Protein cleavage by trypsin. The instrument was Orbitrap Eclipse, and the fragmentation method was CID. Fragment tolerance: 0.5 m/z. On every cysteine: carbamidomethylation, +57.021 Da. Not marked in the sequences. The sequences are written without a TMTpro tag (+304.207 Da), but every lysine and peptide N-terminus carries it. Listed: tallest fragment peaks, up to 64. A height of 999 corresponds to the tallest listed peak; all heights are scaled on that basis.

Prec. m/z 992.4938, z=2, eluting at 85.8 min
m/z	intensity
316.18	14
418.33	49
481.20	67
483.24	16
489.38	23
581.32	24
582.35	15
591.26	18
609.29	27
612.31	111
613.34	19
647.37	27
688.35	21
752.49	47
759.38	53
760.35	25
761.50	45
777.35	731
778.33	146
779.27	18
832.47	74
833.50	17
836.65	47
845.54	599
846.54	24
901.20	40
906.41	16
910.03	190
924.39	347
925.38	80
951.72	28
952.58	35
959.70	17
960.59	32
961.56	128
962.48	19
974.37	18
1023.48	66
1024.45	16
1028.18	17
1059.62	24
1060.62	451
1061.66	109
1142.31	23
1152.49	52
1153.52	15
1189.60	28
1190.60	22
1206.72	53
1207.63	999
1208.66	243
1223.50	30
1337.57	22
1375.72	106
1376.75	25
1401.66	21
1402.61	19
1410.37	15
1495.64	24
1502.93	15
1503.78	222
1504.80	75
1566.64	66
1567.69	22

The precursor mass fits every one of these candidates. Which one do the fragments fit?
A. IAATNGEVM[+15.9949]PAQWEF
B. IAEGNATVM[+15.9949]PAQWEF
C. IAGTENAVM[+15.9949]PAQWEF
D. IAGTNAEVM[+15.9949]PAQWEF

It's D: IAGTNAEVM[+15.9949]PAQWEF.

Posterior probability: 99%
Peak assignments:
| m/z | ion |
|---|---|
| 1207.63 | b9 |
| 777.35 | y6 |
| 1060.62 | b8 |
| 924.39 | y7 |
| 1208.66 | b9 iso1 |
| 1503.78 | b12 |
| 778.33 | y6 iso1 |
| 961.56 | b7 |
| 1061.66 | b8 iso1 |
| 1375.72 | b11 |
| 925.38 | y7 iso1 |
| 1504.80 | b12 iso1 |
| 832.47 | b6 |
| 481.20 | y3 |
| 1023.48 | y8 |
| 1566.64 | y14 |
| 759.38 | y6-H2O |
| 1152.49 | y9 |
| 418.33 | b1 |
| 761.50 | b5 |
| 1223.50 | y10 |
| 1189.60 | b9-H2O |
| 609.29 | y4 |
| 647.37 | b4 |
| 1376.75 | b11 iso1 |
| 1495.64 | y13 |
| 489.38 | b2 |
| 1567.69 | y14 iso1 |
| 1337.57 | y11 |
| 962.48 | b7 iso1 |
| 591.26 | y4-H2O |
| 833.50 | b6 iso1 |
| 1024.45 | y8 iso1 |
| 906.41 | y7-H2O |
| 1153.52 | y9 iso1 |